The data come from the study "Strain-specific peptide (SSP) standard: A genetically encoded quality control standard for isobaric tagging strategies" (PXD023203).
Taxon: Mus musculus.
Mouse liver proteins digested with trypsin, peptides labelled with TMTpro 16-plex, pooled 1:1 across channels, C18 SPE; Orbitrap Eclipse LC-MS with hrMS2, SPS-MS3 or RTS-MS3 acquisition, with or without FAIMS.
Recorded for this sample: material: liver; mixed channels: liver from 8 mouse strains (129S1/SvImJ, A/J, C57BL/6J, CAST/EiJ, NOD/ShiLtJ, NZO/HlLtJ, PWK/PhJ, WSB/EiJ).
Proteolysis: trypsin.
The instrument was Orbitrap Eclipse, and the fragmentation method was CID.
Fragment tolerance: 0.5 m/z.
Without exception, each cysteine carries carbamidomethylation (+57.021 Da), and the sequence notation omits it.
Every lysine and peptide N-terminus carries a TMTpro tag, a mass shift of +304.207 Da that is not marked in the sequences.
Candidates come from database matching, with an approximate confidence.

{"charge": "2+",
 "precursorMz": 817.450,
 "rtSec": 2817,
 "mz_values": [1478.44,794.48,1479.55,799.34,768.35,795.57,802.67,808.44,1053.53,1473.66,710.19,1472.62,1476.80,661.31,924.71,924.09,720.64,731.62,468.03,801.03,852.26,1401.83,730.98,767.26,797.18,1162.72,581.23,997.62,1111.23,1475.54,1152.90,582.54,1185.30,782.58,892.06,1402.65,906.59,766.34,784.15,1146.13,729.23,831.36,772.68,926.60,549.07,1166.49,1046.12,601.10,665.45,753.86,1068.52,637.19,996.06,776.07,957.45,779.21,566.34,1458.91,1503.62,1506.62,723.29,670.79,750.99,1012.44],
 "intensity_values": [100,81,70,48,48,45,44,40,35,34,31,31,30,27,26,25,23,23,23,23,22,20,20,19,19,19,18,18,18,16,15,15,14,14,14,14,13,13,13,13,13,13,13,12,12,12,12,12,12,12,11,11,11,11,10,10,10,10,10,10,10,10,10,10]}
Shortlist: {"YIEESAAS(+27.99)K": "90%"}
Formula: C60[13C]14H118N12[15N]4O24; Monoisotopic mass: 1632.8856 Da; Intensity explained: 15%; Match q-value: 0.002; Neutral mass: 1632.885 Da; Residues the ladder does not order: E4-A6, S8-K9
Fragment ions: 468.03: b1, 566.34: y2, 581.23: b2, 637.19: y3, 710.19: b3, 808.44: prec-H2O^2, 997.62: b6, 1053.53: y7, 1068.52: b7, 1166.49: y8